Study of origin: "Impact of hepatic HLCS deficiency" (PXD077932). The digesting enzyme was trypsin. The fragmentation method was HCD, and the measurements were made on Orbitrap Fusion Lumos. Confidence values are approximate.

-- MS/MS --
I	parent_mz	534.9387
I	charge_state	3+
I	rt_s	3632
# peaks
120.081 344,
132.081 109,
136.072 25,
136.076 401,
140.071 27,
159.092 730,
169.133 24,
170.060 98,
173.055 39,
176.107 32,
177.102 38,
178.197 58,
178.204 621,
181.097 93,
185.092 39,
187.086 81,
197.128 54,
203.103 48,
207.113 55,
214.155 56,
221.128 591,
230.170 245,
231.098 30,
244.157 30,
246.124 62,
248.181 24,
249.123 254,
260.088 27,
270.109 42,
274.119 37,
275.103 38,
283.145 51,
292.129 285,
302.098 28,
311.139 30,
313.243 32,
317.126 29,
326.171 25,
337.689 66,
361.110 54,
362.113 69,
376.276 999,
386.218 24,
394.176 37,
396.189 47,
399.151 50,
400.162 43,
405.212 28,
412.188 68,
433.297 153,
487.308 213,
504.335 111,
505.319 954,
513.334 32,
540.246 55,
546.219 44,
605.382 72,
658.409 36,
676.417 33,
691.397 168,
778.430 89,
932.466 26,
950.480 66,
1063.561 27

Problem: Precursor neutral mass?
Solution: 1601.794 Da, obtained as 3 × (m/z − 1.00728).

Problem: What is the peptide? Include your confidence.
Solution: TFYQIGDSWEK[TMT6plex]
Match confidence: 99%

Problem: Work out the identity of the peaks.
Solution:
mz,ion
376.276,y1 +K[TMT6plex]
505.319,y2 +E
691.397,y3 +W
778.430,y4 +S
950.480,y6 +GD
1063.561,y7 +I
249.123,b2 +TF
412.188,b3 +Y
540.246,b4 +Q
487.308,y2-H2O
244.157,y2-H2O^2+
337.689,y3-NH3^2+
932.466,y6-H2O
394.176,b3-H2O
221.128,a2
173.055,GD internal
246.124,SW-CO internal
260.088,GDS internal
274.119,SW internal
283.145,FY-CO internal
292.129,YQ internal
311.139,FY internal
405.212,YQI internal
120.081,imm(F)
136.076,imm(Y)
159.092,imm(W)
230.170,cleaved tag

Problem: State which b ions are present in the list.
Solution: b2, b3 and b4.

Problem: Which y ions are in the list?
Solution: y1, y2, y3, y4, y6 and y7.